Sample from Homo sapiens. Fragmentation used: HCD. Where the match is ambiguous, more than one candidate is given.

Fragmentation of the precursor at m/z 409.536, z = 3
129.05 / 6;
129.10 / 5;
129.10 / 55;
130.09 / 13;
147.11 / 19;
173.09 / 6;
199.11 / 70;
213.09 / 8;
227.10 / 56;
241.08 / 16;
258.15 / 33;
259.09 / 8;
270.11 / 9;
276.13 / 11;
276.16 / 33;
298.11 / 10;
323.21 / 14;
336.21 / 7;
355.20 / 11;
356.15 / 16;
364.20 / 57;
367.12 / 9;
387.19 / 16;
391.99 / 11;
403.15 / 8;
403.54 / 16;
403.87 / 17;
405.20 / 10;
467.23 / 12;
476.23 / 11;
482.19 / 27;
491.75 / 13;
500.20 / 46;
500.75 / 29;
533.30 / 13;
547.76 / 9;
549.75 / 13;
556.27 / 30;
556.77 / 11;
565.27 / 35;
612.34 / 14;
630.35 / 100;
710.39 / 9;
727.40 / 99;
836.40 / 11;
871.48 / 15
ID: PEEGSPPKEEK (0.99)
Theoretical neutral mass: 1225.5826 Da; Bond coverage: 9 of 10; Species: Homo sapiens; Stretches of unproven order: G4-S5
Fragment matches:
129.05 / 6 [unknown];
129.10 / 5 [unknown];
129.10 / 55 [y1-H2O];
130.09 / 13 [y1-NH3];
147.11 / 19 [y1];
173.09 / 6 [unknown];
199.11 / 70 [a2];
213.09 / 8 [unknown];
227.10 / 56 [b2];
241.08 / 16 [int(EE-H2O)];
258.15 / 33 [y2-H2O];
259.09 / 8 [int(EE)];
270.11 / 9 [unknown];
276.13 / 11 [unknown];
276.16 / 33 [y2];
298.11 / 10 [unknown];
323.21 / 14 [int(PPK)];
336.21 / 7 [unknown];
355.20 / 11 [y6-H2O(2+)];
356.15 / 16 [b3];
364.20 / 57 [y6(2+)];
367.12 / 9 [unknown];
387.19 / 16 [y3-H2O];
391.99 / 11 [unknown];
403.15 / 8 [unknown];
403.54 / 16 [precursor-H2O(3+)];
403.87 / 17 [precursor-H2O(3+) M+1];
405.20 / 10 [y3];
467.23 / 12 [b9-H2O(2+)];
476.23 / 11 [b9(2+)];
482.19 / 27 [b5-H2O];
491.75 / 13 [y9-H2O(2+)];
500.20 / 46 [b5];
500.75 / 29 [y9(2+)];
533.30 / 13 [y4];
547.76 / 9 [unknown];
549.75 / 13 [unknown];
556.27 / 30 [y10-H2O(2+)];
556.77 / 11 [y10-NH3(2+)];
565.27 / 35 [y10(2+)];
612.34 / 14 [y5-H2O];
630.35 / 100 [y5];
710.39 / 9 [unknown];
727.40 / 99 [y6];
836.40 / 11 [unknown];
871.48 / 15 [unknown]